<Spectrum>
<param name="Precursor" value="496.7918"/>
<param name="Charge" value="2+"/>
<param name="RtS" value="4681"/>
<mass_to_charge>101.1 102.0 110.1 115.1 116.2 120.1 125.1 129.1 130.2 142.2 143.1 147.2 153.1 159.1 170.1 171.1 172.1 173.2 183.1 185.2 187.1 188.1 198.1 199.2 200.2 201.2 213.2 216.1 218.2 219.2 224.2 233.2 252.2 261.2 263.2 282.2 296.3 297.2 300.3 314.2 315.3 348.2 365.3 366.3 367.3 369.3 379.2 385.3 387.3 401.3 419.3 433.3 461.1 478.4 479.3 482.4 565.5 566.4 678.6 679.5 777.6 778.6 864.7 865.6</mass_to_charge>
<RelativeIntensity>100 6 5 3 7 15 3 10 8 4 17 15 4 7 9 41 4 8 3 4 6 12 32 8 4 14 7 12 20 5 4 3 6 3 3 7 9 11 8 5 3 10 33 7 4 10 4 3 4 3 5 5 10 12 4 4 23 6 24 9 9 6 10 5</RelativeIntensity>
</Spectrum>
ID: (+57.02)-ASVISLFAK, toss-up, 40%; (+57.02)-ASVLSLFAK, toss-up, 40%
Peaks accounted for, assuming the first: 101.1: a1, 120.1: imm(F), 129.1: b1, 147.2: y1, 188.1: a2, 198.1: b2-H2O, 201.2: y2-NH3, 216.1: b2, 218.2: y2, 297.2: b3-H2O, 348.2: y3-NH3, 365.3: y3, 366.3: y3 M+1, 478.4: y4, 479.3: y4 M+1, 565.5: y5, 566.4: y5 M+1, 678.6: y6, 679.5: y6 M+1, 777.6: y7, 778.6: y7 M+1, 864.7: y8, 865.6: y8 M+1

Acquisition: The digest was prepared with trypsin. Fragmentation: HCD. Fragment m/z values are accurate only to about 0.5.